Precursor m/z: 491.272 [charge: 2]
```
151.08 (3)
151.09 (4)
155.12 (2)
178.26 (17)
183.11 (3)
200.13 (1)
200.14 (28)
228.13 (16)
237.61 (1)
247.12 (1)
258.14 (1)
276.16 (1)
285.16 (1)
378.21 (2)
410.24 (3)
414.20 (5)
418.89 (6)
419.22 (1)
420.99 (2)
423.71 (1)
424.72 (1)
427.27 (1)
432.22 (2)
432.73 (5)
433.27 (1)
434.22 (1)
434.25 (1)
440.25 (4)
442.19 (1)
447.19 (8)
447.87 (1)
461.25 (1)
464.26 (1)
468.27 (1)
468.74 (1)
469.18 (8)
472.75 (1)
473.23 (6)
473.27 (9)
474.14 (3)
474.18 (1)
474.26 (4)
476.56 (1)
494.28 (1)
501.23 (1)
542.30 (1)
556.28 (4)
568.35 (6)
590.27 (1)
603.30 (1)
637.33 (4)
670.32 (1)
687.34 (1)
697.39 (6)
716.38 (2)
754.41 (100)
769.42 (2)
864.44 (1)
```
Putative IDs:
1. NIGEKPPQV (prob. 99%)
PTMs: none
Chemical formula: C43H72N12O14
Theoretical neutral mass: 980.5291 Da
Matched intensity: 58%
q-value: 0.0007
Source protein: FERM domain-containing protein 4B (FRMD4B, Q9Y2L6)
Residues: 469-477
Stretches of unproven order: P6-Q8
Fragment ions: 200.14 [a2], 228.13 [b2], 258.14 [int. EK], 285.16 [b3], 414.20 [b4], 432.73 [b8²⁺], 434.25 [y8²⁺], 440.25 [y4], 542.30 [b5], 568.35 [y5], 697.39 [y6], 754.41 [y7]

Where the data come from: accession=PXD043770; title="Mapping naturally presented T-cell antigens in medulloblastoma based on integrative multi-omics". The sample is from Homo sapiens. Sample details: material: brain tumor tissue; clinical group: medulloblastoma; extract: HLA class I immunoprecipitation (W6/32). The peptides went into the measurement without being digested by a protease. Instrument = Orbitrap Fusion Lumos; fragmentation = CID.